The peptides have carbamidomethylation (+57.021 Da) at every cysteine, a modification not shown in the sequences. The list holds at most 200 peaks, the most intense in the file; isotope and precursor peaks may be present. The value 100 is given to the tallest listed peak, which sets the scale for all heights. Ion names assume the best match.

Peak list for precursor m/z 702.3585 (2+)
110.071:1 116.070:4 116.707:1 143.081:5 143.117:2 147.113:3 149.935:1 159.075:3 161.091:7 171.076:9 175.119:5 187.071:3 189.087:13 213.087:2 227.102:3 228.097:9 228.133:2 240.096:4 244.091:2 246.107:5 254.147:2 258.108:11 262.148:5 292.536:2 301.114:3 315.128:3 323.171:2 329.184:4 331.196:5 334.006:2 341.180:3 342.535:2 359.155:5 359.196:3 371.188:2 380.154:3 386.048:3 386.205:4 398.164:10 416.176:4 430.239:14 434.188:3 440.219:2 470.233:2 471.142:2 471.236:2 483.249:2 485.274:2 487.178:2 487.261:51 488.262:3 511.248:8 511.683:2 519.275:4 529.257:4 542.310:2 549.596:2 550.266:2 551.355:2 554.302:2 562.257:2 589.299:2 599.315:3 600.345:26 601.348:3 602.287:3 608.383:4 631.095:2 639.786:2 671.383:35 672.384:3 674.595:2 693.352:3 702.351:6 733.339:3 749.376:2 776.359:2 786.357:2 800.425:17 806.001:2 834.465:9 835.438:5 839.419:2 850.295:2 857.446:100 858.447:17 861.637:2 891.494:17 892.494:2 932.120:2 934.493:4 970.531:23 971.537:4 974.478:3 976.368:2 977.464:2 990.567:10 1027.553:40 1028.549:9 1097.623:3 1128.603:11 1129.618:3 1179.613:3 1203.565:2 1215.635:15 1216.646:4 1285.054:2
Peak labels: 175.119 -> y1; 262.148 -> y2; 430.239 -> y4; 487.261 -> y5; 600.345 -> y6; 671.383 -> y7; 800.425 -> y8; 857.446 -> y9; 970.531 -> y10; 1027.553 -> y11; 1128.603 -> y12; 1215.635 -> y13; 189.087 -> b2; 434.188 -> b5; 733.339 -> b8; 974.478 -> b11; 470.233 -> y5-NH3; 599.315 -> y13-H2O(2+); 171.076 -> b2-H2O; 258.108 -> b3-H2O; 359.155 -> b4-H2O; 416.176 -> b5-H2O; 529.257 -> b6-H2O; 786.357 -> b9-H2O; 161.091 -> a2; 693.352 -> precursor-H2O(2+); 159.075 -> internal-TG; 187.071 -> internal-GE; 228.097 -> internal-STG-H2O; 228.133 -> internal-GLG; 246.107 -> internal-STG; 329.184 -> internal-TGLG; 488.262 -> y5+i; 601.348 -> y6+i; 672.384 -> y7+i; 858.447 -> y9+i; 971.537 -> y10+i; 1028.549 -> y11+i; 1216.646 -> y13+i
Top candidate: STSTGLGEALGPASR, probability 0.99
Explained intensity: 69%

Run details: Sample details: run type: standard. Peptide fragmentation: HCD. The peptides are synthetic standards.